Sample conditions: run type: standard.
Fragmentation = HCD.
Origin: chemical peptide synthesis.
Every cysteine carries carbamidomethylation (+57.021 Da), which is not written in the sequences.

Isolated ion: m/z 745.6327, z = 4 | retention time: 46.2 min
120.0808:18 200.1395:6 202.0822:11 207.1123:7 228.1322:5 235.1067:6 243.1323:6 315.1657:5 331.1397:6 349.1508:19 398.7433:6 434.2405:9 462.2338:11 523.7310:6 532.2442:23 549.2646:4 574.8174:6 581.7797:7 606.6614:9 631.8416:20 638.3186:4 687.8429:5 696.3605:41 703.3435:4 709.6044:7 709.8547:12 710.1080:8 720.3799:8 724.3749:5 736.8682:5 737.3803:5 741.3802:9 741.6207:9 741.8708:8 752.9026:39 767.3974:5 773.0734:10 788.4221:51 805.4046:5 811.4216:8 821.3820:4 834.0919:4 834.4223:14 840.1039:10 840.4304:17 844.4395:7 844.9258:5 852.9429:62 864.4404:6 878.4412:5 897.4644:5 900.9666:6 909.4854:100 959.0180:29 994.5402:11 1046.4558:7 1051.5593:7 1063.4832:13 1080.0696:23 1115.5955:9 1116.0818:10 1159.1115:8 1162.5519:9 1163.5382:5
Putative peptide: FSNLSNSAGNAVLEALENSQHPARLSPR
Match confidence: very high, 99%
Calculated mass: 2978.4958 Da
Identified fragments: 120.08 -> F immonium, 202.08 -> int SN, 207.11 -> a2, 228.13 -> y4-17^2+, 235.11 -> b2, 243.13 -> int LE, 315.17 -> int SNL, 331.14 -> b3-18, 349.15 -> b3, 398.74 -> y7^2+, 434.24 -> a4, 462.23 -> b4, 532.24 -> b5-17, 549.26 -> b5, 574.82 -> y10^2+, 606.66 -> y16^3+, 631.84 -> y11^2+, 687.84 -> y12-17^2+, 696.36 -> y12^2+, 720.38 -> y20^3+, 741.38 -> p-17^4+, 752.90 -> y13^2+, 773.07 -> y22^3+, 788.42 -> y14^2+, 821.38 -> b8, 840.10 -> y24^3+, 844.44 -> y15-17^2+, 852.94 -> y15^2+, 900.97 -> y16-17^2+, 909.49 -> y16^2+, 959.02 -> y17^2+, 994.54 -> y18^2+, 1046.46 -> b11-17, 1051.56 -> y19^2+, 1063.48 -> b11, 1080.07 -> y20^2+, 1115.60 -> y21^2+, 1159.11 -> y22^2+, 1162.55 -> b12